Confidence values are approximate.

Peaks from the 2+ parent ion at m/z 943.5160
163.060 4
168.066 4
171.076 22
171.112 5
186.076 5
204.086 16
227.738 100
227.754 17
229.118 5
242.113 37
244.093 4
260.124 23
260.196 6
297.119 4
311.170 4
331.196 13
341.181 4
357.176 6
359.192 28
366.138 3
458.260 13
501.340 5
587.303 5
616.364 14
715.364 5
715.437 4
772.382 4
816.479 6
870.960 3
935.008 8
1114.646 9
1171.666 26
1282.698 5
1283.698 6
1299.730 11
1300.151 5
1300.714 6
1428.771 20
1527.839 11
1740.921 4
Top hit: STAVVEQGGIQTVDQLIK
ID confidence: firm
Elemental formula: C81H140N22O29
Intensity explained: 63%
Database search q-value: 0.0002
Stretches of unproven order: S1-A3, G9-Q11, Q15-L16, I17-K18
Annotation: 171.076: b2-H2O, 171.112: internal AV, 229.118: internal VE, 242.113: b3-H2O, 244.093: internal DQ, 260.124: b3, 260.196: y2, 331.196: a4, 341.181: b4-H2O, 357.176: internal VEQ, 359.192: b4, 458.260: b5, 501.340: y4, 587.303: b6, 616.364: y5, 715.364: b7, 715.437: y6, 772.382: b8, 816.479: y7, 935.008: prec-NH3++, 1114.646: y10, 1171.666: y11, 1282.698: y12-NH3, 1283.698: y12-NH3 iso1, 1299.730: y12, 1428.771: y13, 1527.839: y14

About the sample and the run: Digestion protease: trypsin. Frag. method: HCD.